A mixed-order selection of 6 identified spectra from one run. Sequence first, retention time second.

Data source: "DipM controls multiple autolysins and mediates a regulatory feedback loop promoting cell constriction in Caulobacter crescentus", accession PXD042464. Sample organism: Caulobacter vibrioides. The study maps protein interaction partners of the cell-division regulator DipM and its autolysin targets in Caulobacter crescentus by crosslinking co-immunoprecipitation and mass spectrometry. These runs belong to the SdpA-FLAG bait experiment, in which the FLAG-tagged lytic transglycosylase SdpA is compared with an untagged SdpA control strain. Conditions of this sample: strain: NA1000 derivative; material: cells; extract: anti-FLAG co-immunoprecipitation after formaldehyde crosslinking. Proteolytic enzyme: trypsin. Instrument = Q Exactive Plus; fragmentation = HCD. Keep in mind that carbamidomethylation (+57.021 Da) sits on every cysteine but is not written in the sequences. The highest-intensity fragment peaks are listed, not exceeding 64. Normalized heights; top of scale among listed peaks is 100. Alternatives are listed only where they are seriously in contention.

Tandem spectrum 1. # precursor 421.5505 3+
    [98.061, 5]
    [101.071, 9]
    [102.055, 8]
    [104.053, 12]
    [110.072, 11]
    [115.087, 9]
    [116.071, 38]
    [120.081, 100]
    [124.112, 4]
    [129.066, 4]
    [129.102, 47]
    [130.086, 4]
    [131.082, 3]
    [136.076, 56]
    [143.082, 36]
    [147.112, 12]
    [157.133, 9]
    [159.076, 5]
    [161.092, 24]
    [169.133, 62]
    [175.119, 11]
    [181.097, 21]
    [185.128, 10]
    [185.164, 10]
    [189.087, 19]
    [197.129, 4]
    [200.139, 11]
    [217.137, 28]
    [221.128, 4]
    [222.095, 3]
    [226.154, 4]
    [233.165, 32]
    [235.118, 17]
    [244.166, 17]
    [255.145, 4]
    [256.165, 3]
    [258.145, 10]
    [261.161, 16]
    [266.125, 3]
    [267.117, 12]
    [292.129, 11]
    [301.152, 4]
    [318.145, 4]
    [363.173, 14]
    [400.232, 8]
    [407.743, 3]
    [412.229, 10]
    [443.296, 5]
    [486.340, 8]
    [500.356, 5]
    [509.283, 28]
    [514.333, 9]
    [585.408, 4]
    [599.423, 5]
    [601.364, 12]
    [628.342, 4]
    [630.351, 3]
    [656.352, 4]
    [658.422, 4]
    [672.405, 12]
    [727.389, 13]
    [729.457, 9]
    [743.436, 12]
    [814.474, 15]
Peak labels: 147.112 (y1), 412.229 (y3), 509.283 (y4), 255.145 (y4++), 656.352 (y5), 727.389 (y6), 129.102 (y1-H2O), 130.086 (y1-NH3), 258.145 (y2-NH3), 217.137 (a2), 101.071 (imm(Q)), 104.053 (imm(M)), 110.072 (imm(H)), 120.081 (imm(F)), 136.076 (imm(Y))
Candidates:
- LMYQAFPHQK	99%
Probable second peptide in the scan: STFLAAASAAKPK (3+, m/z 421.58): 189.087 (b2), 244.166 (y2), 443.296 (y4), 514.333 (y5), 601.364 (y6), 672.405 (y7), 743.436 (y8), 814.474 (y9)
Retention time: 24.7 min

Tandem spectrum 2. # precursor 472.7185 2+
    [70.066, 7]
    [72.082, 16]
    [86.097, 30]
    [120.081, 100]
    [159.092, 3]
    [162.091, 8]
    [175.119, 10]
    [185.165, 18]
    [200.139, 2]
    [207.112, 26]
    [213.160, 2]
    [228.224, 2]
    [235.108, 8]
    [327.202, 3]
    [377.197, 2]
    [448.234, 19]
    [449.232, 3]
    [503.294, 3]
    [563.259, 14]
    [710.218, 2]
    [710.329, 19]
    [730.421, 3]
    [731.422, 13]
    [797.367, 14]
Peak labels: 175.119 (y1), 377.197 (y3), 448.234 (y4), 563.259 (y5), 710.329 (y6), 797.367 (y7), 235.108 (b2), 207.112 (a2), 120.081 (imm(F))
Candidates:
- FSFDAAMR	99%
Retention time: 37.8 min

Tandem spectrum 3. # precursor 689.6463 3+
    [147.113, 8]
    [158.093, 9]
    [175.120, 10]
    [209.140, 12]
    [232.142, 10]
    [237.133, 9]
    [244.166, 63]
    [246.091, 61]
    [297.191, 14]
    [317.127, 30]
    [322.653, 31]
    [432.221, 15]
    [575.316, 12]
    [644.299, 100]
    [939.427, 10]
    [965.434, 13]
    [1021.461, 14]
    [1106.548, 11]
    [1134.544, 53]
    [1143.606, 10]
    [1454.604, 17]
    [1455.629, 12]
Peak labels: 175.120 (y1), 232.142 (y2), 432.221 (y4), 644.299 (y6), 322.653 (y6++), 965.434 (y9), 1454.604 (y13), 246.091 (b2), 317.127 (b3), 939.427 (b9), 158.093 (y1-NH3), 297.191 (int(PAK))
Candidates:
- MNAPAKPNDYSAYPDAEGR	99%
Retention time: 21.0 min

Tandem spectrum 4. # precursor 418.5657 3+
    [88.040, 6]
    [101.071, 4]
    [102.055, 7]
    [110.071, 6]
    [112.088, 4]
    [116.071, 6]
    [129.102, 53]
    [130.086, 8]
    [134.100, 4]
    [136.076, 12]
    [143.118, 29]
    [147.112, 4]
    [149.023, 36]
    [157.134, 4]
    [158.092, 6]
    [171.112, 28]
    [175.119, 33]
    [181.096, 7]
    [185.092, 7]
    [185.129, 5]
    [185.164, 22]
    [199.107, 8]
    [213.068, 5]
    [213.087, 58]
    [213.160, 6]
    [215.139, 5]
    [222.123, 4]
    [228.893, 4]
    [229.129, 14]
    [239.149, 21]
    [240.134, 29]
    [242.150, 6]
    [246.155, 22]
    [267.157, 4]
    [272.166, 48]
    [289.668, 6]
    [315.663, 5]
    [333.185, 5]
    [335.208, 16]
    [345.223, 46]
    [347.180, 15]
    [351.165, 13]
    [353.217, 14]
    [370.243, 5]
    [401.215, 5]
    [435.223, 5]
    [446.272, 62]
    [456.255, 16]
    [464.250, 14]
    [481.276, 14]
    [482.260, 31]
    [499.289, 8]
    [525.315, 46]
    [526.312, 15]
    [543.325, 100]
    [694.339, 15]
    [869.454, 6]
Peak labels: 175.119 (y1), 246.155 (y2), 345.223 (y3), 446.272 (y4), 543.325 (y5), 272.166 (y5++), 370.243 (b3), 499.289 (b4), 158.092 (y1-NH3), 229.129 (y2-NH3), 525.315 (y5-H2O), 239.149 (b2-H2O), 240.134 (b2-NH3), 353.217 (b3-NH3), 481.276 (b4-H2O), 482.260 (b4-NH3), 289.668 (b5-H2O++), 694.339 (b6-NH3), 347.180 (b6-H2O++), 101.071 (a1), 143.118 (int(VA-CO)), 171.112 (int(VA)), 181.096 (int(PT-H2O)), 185.092 (int(PD-CO)), 199.107 (int(PT)), 213.087 (int(PD)), 88.040 (imm(D)), 102.055 (imm(E)), 112.088 (imm(R-NH3))
Candidates:
- QKIEPDPTVAR	99%
Retention time: 15.1 min

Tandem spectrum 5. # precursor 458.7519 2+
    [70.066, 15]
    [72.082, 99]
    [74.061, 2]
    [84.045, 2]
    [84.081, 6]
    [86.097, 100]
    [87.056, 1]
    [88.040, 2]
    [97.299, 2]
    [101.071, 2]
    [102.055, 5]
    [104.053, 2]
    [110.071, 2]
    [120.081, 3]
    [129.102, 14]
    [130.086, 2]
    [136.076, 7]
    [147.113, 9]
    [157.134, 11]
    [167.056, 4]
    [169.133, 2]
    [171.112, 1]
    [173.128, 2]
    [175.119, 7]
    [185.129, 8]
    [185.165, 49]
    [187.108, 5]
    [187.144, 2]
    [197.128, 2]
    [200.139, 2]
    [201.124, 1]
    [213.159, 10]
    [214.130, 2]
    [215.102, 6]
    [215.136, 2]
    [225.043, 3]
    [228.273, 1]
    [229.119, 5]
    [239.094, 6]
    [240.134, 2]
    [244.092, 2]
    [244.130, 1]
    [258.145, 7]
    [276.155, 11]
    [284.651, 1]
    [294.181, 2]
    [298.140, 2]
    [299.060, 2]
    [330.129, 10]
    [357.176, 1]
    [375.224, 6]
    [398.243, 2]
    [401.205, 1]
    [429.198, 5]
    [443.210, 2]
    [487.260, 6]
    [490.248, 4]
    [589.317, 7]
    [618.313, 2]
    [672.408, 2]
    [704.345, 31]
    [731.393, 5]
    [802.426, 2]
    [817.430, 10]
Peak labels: 147.113 (y1), 276.155 (y2), 375.224 (y3), 490.248 (y4), 589.317 (y5), 704.345 (y6), 817.430 (y7), 213.159 (b2), 129.102 (y1-H2O), 130.086 (y1-NH3), 258.145 (y2-H2O), 185.165 (a2), 187.108 (int(DV-CO)), 201.124 (int(LD-CO)), 215.102 (int(DV)), 229.119 (int(LD)), 330.129 (int(DVD)), 429.198 (int(DVDV)), 443.210 (int(LDVD)), 72.082 (imm(V)), 84.045 (imm(E-H2O)), 84.081 (imm(K-NH3)), 86.097 (imm(L/I)), 88.040 (imm(D)), 102.055 (imm(E))
Candidates:
- VLDVDVEK	99%
Retention time: 24.2 min

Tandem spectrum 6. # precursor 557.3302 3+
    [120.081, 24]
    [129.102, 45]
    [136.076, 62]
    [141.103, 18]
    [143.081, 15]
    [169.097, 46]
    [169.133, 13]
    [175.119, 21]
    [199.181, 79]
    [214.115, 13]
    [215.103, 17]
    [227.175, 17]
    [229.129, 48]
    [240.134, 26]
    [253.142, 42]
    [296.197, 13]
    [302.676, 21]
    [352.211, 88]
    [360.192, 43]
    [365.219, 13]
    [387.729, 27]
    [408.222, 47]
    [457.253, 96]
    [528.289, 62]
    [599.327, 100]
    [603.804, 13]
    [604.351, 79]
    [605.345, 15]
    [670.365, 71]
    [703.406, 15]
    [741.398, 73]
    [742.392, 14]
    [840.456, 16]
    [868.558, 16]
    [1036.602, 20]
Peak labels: 175.119 (y1), 457.253 (y4), 229.129 (y4++), 528.289 (y5), 599.327 (y6), 670.365 (y7), 741.398 (y8), 840.456 (y9), 1036.602 (y11), 227.175 (b2), 199.181 (a2), 141.103 (int(PA-CO)), 143.081 (int(AA)), 169.097 (int(PA)), 240.134 (int(PAA)), 296.197 (int(PVV)), 365.219 (int(PAPV)), 408.222 (int(PAAPA))
Candidates:
- LIPAAPAPVVAAAAPNAR	99%
Retention time: 43.7 min